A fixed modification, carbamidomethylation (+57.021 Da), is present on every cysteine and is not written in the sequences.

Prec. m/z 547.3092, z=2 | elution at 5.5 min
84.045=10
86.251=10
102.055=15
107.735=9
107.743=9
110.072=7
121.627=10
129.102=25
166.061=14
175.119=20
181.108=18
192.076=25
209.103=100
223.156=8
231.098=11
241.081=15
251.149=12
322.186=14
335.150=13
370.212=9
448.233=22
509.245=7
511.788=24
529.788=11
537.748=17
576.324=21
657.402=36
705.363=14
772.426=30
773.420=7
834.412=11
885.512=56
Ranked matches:
#1 AHLDGSKPIR (confidence 99%)
PTMs: none
Chemical formula: C47H80N16O14
Intensity explained: 53%
Bond coverage: 5 of 9
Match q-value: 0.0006
Organism: Aspergillus brasiliensis
Neutral mass: 1092.604 Da
Peak assignments:
ion	m/z
immonium H	110.072
y1	175.119
a2	181.108
b2	209.103
internal HL-CO	223.156
internal HL	251.149
b3	322.186
y9++	511.788
y6	657.402
y7	772.426
y8	885.512

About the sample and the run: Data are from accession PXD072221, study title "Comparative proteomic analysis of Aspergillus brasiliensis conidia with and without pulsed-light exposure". Species sampled: Aspergillus brasiliensis CBS 101740. Sample conditions: strain: CBS 101740; material: conidia; treatment: pulsed light; dose: 1.24 J/cm2. Digestion was done with trypsin. Run on Q Exactive HF.